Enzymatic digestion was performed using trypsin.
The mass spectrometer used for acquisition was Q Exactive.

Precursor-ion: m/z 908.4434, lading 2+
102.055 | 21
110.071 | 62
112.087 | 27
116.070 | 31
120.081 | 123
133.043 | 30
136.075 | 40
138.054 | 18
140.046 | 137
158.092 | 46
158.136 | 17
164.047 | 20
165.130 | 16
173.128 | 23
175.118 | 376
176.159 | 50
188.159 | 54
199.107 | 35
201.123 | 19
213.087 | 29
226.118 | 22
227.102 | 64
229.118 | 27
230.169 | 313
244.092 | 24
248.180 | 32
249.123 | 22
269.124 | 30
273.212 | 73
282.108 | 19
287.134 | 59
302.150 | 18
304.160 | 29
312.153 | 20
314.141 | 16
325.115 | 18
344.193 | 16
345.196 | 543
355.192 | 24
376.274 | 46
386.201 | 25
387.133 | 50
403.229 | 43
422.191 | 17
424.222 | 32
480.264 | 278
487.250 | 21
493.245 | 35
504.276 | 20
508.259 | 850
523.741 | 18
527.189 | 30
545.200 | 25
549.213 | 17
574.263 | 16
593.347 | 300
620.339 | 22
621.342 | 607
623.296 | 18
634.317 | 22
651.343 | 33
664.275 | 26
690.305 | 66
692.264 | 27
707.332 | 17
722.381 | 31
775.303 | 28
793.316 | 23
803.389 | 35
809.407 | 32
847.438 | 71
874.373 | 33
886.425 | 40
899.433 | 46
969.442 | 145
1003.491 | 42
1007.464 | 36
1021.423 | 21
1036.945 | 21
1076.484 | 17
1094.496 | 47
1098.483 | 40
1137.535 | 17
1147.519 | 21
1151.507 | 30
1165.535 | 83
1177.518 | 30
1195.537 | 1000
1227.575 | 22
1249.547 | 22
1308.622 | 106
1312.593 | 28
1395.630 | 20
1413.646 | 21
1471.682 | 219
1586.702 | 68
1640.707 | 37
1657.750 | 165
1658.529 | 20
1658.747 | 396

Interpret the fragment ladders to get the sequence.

A neutral mass of 1814.872 Da follows from the precursor at m/z 908.4434 with charge 2+.

y ions, from the C-terminus, starting at water plus a proton (19.018):
y1 175.118: +156.100 = R
y2 304.160: +129.042 = E
y3 403.229: +99.069 = V
y4 504.276: +101.047 = T
y5 651.343: +147.067 = F
y6 722.381: +71.038 = A
y7 809.407: +87.026 = S
y8 969.442: +160.035 = C(+57.02)
y9 1098.483: +129.041 = E
y10 1195.537: +97.054 = P
y11 1308.622: +113.085 = L/I
y12 1471.682: +163.060 = Y
From: last y ion; to: whole peptide (MH+); difference: 344.20 = D with the terminal +229.16

From the N-terminus, the b series, with one proton (1.007) as its origin:
b1 345.196: +344.189 = D with the terminal +229.16
b2 508.259: +163.063 = Y
b3 621.342: +113.083 = L/I
b5 847.438: +226.096 = possibly E + P (order not shown)
b6 1007.464: +160.026 = C(+57.02)
b7 1094.496: +87.032 = S
b8 1165.535: +71.039 = A
b9 1312.593: +147.058 = F
b10 1413.646: +101.053 = T
Step from the final b ion to the whole peptide (MH+ - H2O): 384.22 = residues left unassigned

It matches [TMT6plex]-DYIPEC[Carbamidomethyl]SAFTVER, which is 1814.871 Da by calculation. Caveat: nothing in these steps tells L from I.

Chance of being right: 0.99
Fragment annotation: 175.118 -> y1, 304.160 -> y2, 403.229 -> y3, 504.276 -> y4, 651.343 -> y5, 722.381 -> y6, 809.407 -> y7, 969.442 -> y8, 1098.483 -> y9, 1195.537 -> y10, 1308.622 -> y11, 1471.682 -> y12, 345.196 -> b1, 508.259 -> b2, 621.342 -> b3, 847.438 -> b5, 1007.464 -> b6, 1094.496 -> b7, 1165.535 -> b8, 1312.593 -> b9, 1413.646 -> b10, 158.092 -> y1-NH3, 287.134 -> y2-NH3, 386.201 -> y3-NH3, 487.250 -> y4-NH3, 634.317 -> y5-NH3, 1177.518 -> y10-H2O, 1076.484 -> b7-H2O, 1147.519 -> b8-H2O, 1395.630 -> b10-H2O, 480.264 -> a2, 593.347 -> a3, 1137.535 -> a8, 899.433 -> precursor-H2O^2, 173.128 -> int TV-CO, 199.107 -> int PE-CO, 201.123 -> int TV, 227.102 -> int PE, 229.118 -> int VE, 249.123 -> int FT, 387.133 -> int PEC[Carbamidomethyl], 545.200 -> int PEC[Carbamidomethyl]SA, 692.264 -> int PEC[Carbamidomethyl]SAF, 102.055 -> imm E, 112.087 -> imm R-NH3, 120.081 -> imm F, 133.043 -> imm C(cam), 136.075 -> imm Y, 230.169 -> whole tag